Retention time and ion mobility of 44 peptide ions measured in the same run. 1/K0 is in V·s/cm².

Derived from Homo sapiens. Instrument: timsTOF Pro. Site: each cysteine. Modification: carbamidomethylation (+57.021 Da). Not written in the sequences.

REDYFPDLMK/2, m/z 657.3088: 54.7 min, 1/K0 0.981
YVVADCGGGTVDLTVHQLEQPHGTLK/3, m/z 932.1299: 58.5 min, 1/K0 1.151
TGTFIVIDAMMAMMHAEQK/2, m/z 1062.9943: 104.2 min, 1/K0 1.332
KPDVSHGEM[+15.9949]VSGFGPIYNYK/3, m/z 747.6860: 47.0 min, 1/K0 0.920
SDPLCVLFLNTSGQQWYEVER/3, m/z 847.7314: 99.5 min, 1/K0 0.981
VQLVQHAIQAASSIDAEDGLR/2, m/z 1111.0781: 69.2 min, 1/K0 1.251
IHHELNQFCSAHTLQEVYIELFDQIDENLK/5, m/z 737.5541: 102.1 min, 1/K0 0.896
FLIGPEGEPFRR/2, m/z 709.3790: 55.9 min, 1/K0 1.009
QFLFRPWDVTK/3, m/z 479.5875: 66.6 min, 1/K0 0.821
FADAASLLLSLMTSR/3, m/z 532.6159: 108.0 min, 1/K0 0.873
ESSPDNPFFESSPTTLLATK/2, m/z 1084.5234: 80.7 min, 1/K0 1.242
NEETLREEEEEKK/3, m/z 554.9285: 15.7 min, 1/K0 0.805
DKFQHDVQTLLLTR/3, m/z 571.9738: 58.9 min, 1/K0 0.801
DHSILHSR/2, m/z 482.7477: 4.7 min, 1/K0 0.834
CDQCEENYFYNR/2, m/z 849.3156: 40.4 min, 1/K0 1.052
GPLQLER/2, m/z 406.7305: 31.5 min, 1/K0 0.780
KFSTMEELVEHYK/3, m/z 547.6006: 51.3 min, 1/K0 0.847
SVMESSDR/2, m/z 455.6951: 8.1 min, 1/K0 0.801
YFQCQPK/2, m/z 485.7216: 21.2 min, 1/K0 0.861
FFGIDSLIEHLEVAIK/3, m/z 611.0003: 107.7 min, 1/K0 0.907
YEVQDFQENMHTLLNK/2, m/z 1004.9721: 65.8 min, 1/K0 1.189
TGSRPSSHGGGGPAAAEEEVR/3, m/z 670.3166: 19.1 min, 1/K0 0.847
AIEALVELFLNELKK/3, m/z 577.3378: 106.9 min, 1/K0 0.900
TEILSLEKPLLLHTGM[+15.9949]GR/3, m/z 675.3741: 61.4 min, 1/K0 0.980
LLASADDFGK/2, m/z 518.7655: 42.1 min, 1/K0 0.858
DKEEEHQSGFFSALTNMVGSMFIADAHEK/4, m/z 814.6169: 102.8 min, 1/K0 1.004
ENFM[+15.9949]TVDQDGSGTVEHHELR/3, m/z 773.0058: 36.5 min, 1/K0 0.932
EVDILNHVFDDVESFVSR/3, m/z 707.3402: 104.5 min, 1/K0 0.902
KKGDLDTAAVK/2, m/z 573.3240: 7.8 min, 1/K0 0.876
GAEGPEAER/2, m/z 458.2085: 4.8 min, 1/K0 0.790
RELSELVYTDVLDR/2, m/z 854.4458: 65.9 min, 1/K0 1.104
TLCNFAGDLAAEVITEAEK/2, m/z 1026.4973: 99.3 min, 1/K0 1.204
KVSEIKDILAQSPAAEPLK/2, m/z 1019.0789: 57.0 min, 1/K0 1.228
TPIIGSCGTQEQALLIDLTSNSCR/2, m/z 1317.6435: 84.6 min, 1/K0 1.354
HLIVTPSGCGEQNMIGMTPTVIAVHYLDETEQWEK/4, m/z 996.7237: 94.4 min, 1/K0 1.139
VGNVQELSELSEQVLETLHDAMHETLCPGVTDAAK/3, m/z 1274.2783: 108.6 min, 1/K0 1.212
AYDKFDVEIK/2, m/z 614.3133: 43.2 min, 1/K0 0.968
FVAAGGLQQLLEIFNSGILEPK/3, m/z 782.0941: 112.6 min, 1/K0 1.021
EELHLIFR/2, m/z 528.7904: 52.6 min, 1/K0 0.890
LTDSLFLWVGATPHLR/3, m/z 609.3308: 86.6 min, 1/K0 0.938
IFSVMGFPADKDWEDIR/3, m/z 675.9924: 82.1 min, 1/K0 0.915
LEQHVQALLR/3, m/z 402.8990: 38.7 min, 1/K0 0.799
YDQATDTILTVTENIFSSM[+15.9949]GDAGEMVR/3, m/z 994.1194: 104.8 min, 1/K0 1.041
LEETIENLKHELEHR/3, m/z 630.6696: 49.4 min, 1/K0 0.881